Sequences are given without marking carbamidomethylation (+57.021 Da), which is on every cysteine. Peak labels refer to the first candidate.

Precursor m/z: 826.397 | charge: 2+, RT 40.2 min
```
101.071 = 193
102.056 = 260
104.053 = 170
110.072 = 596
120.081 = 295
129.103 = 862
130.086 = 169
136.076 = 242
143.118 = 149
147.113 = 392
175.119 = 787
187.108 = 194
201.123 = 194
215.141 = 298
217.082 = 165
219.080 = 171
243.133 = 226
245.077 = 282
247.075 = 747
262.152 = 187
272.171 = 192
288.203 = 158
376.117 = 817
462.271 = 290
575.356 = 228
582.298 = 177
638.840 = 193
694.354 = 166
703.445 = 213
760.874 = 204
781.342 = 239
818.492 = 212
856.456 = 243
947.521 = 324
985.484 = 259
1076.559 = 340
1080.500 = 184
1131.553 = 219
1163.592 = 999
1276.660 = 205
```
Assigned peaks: 175.119 = y1, 262.152 = y2, 462.271 = y4, 575.356 = y5, 703.445 = y6, 947.521 = y8, 1076.559 = y9, 1163.592 = y10, 582.298 = y10++, 1276.660 = y11, 638.840 = y11++, 760.874 = y13++, 247.075 = b2, 376.117 = b3, 694.354 = y12-H2O++, 219.080 = a2, 187.108 = int VS, 201.123 = int LS, 215.141 = int LT, 217.082 = int SE, 243.133 = int EL, 245.077 = int DE, 102.056 = imm(E), 104.053 = imm(M)
Peptide call: MDELSEEDKLTVSR [firm]
Modified residues: none | Calculated monoisotopic mass: 1650.7771 Da | Intensity explained: 63% | Cleavages seen: 11 of 13 | Source protein: ATP synthase F(1) complex subunit beta, mitochondrial (ATP5F1B, P06576) | Residues: 443-456 | Taxon: Homo sapiens | Observed mass: 1650.779 Da | Stretches of unproven order: E7-D8, T11-V12

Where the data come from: Species sampled: Homo sapiens. Sample details: material: liver tissue; method: LC-MS/MS, Q Exactive HF. Fragmentation = HCD.